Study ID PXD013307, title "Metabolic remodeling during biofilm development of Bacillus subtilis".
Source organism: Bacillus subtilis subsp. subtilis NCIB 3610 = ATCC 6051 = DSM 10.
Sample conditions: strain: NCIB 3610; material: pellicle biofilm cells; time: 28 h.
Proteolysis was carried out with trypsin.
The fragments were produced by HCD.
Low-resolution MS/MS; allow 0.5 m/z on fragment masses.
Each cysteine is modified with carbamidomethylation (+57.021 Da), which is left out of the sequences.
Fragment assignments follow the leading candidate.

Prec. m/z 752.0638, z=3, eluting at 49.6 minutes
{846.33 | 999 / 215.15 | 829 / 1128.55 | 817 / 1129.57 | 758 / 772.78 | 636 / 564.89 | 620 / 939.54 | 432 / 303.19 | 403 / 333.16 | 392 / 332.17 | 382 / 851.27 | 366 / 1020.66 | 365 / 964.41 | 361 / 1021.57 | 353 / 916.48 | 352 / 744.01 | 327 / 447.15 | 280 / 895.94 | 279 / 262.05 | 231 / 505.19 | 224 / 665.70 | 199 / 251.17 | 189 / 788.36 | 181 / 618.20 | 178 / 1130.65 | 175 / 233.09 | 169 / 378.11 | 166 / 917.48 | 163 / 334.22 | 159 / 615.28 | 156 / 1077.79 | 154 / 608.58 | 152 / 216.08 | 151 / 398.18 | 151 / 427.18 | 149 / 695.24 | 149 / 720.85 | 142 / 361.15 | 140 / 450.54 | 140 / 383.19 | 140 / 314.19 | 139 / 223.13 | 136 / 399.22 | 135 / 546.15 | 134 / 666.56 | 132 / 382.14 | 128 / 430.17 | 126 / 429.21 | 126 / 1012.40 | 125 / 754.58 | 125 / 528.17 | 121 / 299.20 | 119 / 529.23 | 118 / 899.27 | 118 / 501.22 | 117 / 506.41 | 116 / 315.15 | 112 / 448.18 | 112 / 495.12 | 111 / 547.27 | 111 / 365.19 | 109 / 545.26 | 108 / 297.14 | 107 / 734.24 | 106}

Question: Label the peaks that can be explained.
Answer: 303.19 (y2+ +RK), 505.19 (y4+ +SD), 618.20 (y5+ +L), 788.36 (y7+ +GL), 916.48 (y8+ +Q), 1128.55 (y10+ +PD), 564.89 (y10++), 615.28 (y11++ +T), 665.70 (y12++ +T), 744.01 (y14++ +GV), 772.78 (y15++ +G), 846.33 (y16++ +F), 895.94 (y17++ +V), 1020.66 (y19++ +YS), 215.15 (b2+ +TL), 378.11 (b3+ +Y), 447.15 (b4-H2O+), 448.18 (b4-H2O+ 13C), 917.48 (y8+ 13C)

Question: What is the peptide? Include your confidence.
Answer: {"TLYSVFGGVTTPDQGLLSDRK": "99%"}

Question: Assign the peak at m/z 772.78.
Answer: The peak at m/z 772.78 comes from y15++, that is, the last 15 residues (GGVTTPDQGLLSDRK), charge 2+.

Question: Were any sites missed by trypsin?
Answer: 1 found, after R20.

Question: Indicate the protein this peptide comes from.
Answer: Penicillin-binding protein H (pbpH, Q796K8), residues 259 to 279.